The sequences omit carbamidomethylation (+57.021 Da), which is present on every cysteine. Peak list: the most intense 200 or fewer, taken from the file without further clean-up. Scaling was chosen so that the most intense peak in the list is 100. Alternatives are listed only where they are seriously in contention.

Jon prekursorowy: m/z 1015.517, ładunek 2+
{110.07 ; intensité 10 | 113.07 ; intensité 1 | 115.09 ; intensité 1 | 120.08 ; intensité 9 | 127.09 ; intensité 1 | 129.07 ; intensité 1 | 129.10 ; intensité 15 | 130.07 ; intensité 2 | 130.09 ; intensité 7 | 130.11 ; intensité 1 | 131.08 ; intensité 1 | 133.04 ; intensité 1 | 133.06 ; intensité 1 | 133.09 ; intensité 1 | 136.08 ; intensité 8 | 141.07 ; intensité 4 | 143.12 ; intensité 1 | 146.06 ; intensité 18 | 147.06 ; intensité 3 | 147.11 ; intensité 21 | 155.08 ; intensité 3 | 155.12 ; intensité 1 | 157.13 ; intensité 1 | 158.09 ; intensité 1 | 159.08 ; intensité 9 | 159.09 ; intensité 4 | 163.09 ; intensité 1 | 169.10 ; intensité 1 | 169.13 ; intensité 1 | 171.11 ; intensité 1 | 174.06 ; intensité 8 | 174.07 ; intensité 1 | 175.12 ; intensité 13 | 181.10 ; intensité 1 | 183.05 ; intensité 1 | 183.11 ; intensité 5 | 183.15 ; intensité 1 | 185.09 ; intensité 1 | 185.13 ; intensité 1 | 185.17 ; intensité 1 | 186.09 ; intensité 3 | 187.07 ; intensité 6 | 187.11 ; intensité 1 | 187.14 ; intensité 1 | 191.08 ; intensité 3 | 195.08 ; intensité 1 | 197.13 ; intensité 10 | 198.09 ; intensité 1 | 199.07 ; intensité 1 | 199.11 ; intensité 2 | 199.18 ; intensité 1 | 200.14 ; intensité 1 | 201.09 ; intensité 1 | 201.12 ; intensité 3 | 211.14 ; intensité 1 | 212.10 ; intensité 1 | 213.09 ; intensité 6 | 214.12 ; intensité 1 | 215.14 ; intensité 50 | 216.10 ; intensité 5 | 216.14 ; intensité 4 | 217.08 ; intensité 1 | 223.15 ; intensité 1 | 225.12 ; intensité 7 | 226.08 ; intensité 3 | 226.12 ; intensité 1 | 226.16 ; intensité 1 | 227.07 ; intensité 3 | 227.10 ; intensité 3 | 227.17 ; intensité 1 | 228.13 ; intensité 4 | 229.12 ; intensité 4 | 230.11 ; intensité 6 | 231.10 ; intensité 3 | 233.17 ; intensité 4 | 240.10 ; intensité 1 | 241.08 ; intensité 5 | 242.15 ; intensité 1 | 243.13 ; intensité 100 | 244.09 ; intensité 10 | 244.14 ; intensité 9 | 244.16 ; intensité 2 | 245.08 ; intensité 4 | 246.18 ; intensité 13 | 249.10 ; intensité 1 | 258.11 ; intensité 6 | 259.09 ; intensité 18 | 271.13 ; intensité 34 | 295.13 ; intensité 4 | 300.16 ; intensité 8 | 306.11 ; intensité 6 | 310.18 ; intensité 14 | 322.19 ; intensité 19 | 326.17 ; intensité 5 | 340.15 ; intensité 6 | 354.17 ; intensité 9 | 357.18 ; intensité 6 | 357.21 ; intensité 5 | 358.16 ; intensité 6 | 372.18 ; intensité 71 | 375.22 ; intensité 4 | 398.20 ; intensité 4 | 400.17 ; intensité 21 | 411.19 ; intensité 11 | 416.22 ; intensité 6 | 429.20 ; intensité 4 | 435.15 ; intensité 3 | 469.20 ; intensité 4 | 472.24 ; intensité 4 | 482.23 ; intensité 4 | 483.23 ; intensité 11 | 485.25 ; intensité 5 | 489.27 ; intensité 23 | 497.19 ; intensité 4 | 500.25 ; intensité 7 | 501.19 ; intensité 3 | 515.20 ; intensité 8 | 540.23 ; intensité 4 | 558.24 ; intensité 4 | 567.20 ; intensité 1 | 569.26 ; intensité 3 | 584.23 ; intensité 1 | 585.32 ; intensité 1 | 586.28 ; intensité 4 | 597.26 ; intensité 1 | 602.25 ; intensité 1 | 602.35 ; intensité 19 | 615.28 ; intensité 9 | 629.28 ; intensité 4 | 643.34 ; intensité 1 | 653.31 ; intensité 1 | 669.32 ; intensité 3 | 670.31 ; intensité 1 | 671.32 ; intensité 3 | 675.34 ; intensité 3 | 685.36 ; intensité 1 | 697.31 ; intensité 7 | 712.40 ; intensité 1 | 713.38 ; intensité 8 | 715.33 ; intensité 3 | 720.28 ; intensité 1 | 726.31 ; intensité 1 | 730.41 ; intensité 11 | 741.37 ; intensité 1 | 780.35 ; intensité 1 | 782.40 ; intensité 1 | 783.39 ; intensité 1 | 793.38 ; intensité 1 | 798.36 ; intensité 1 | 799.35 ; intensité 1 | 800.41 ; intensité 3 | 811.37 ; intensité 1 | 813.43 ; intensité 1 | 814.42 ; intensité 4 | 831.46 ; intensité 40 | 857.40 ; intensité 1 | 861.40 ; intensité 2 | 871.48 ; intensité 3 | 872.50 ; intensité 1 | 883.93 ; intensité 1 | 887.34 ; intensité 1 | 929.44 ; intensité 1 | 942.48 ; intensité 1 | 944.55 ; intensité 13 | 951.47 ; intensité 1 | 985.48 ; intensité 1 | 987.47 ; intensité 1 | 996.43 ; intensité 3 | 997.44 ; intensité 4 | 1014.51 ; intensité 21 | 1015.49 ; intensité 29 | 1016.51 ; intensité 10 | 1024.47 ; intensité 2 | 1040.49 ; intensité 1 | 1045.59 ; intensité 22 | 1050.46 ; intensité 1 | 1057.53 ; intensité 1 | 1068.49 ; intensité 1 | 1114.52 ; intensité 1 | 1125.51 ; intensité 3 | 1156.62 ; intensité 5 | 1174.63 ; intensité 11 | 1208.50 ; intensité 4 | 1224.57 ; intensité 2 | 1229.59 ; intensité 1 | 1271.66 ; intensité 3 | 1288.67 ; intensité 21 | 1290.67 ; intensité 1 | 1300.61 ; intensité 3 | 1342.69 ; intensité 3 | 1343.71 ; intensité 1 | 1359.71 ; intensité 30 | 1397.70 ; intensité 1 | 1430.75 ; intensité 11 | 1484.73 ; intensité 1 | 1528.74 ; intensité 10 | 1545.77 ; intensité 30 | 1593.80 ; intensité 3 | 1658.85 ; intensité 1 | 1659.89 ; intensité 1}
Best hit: IEELN[+0.9840]AANETITQLNEVK (0.99)
Mods: deamidation on N5
Molecular formula: C86H144N22O34
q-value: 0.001
Protein: Nucleoprotein TPR (LOC118272707, A0A9R0D9F8)
Precursor neutral mass: 2029.019 Da
Residues whose order the peaks leave open: I1-E2
Ions assigned: 147.11 is y1, 246.18 is y2, 375.22 is y3, 489.27 is y4, 602.35 is y5, 730.41 is y6, 831.46 is y7, 944.55 is y8, 1045.59 is y9, 1174.63 is y10, 1288.67 is y11, 1359.71 is y12, 1430.75 is y13, 1545.77 is y14, 1658.85 is y15, 243.13 is b2, 372.18 is b3, 671.32 is b6, 129.10 is y1-H2O, 130.09 is y1-NH3, 357.21 is y3-H2O, 472.24 is y4-NH3, 585.32 is y5-NH3, 712.40 is y6-H2O, 713.38 is y6-NH3, 1156.62 is y10-H2O, 1271.66 is y11-NH3, 1342.69 is y12-NH3, 1528.74 is y14-NH3, 225.12 is b2-H2O, 354.17 is b3-H2O, 653.31 is b6-H2O, 1068.49 is b10-H2O, 215.14 is a2, 158.09 is internal-AN-CO, 159.08 is internal-N[+0.9840]A-CO, 186.09 is internal-AN, 187.07 is internal-N[+0.9840]A, 200.14 is internal-LN-CO, 201.12 is internal-LN[+0.9840]-CO, 212.10 is internal-TQ-H2O, 213.09 is internal-ET-H2O, 216.10 is internal-NE-CO, 226.08 is internal-NE-H2O, 228.13 is internal-LN, 229.12 is internal-LN[+0.9840], 230.11 is internal-TQ, 231.10 is internal-ET, 241.08 is internal-EE-H2O, 242.15 is internal-QL, 244.09 is internal-NE, 258.11 is internal-N[+0.9840]AA, 259.09 is internal-EE, 300.16 is internal-LN[+0.9840]A, 340.15 is internal-ELN[+0.9840]-H2O, 357.18 is internal-LNE, 358.16 is internal-ELN[+0.9840], 429.20 is internal-ELN[+0.9840]A, 130.11 is y1-H2O isotope, 216.14 is a2 isotope, 244.14 is b2 isotope

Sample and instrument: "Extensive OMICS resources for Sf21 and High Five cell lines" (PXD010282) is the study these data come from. The study's record names Spodoptera frugiperda and Trichoplusia ni. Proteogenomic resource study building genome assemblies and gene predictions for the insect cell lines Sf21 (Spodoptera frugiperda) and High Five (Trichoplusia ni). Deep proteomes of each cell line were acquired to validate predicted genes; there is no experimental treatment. Experimental condition: strain: Sf21; material: cells; extract: tryptic peptides, high pH reversed-phase prefractionated; method: MaxQuant Andromeda peak list, HCD FTMS. Proteins were proteolysed with trypsin. The peak lists were processed by MaxQuant, which moves fragments of known charge to their 1+ m/z.